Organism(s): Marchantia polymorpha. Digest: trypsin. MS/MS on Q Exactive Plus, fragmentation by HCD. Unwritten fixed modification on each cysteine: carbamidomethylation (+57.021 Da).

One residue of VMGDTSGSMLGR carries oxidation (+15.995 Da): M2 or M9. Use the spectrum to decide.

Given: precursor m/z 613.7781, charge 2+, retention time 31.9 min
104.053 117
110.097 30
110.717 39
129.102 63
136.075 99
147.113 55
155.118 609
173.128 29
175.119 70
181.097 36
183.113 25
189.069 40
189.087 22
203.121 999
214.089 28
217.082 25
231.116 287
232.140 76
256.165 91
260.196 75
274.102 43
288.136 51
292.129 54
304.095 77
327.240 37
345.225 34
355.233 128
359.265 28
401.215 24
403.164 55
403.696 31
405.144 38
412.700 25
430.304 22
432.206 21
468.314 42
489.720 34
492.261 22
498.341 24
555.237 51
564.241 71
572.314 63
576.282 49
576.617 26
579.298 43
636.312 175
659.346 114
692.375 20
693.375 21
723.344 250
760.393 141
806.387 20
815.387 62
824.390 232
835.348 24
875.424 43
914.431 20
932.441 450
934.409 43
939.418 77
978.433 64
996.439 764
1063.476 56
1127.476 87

b2 at 231.116, y7 at 723.344 and y10 at 996.439 can be explained by M9 but not by M2. Modification site M9, peptide VMGDTSGSM[+15.9949]LGR.

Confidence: 99%
Peak assignments:
mz,ion
104.053,imm M
175.119,y1
189.069,int MG
189.087,int TS
203.121,a2
217.082,int DT
231.116,b2
232.140,y2
274.102,int GDT
288.136,b3
304.095,int MGD
345.225,y3
403.164,b4
403.696,y8-H2O^2
405.144,int MGDT
412.700,y8^2
489.720,y10-H2O^2
492.261,y4
555.237,y11-H2O^2
564.241,y11^2
572.314,y6-CH4SO
636.312,y6
659.346,y7-CH4SO
723.344,y7
760.393,y8-CH4SO
806.387,y8-H2O
824.390,y8
875.424,y9-CH4SO
932.441,y10-CH4SO
939.418,y9
978.433,y10-H2O
996.439,y10
1063.476,y11-CH4SO
1127.476,y11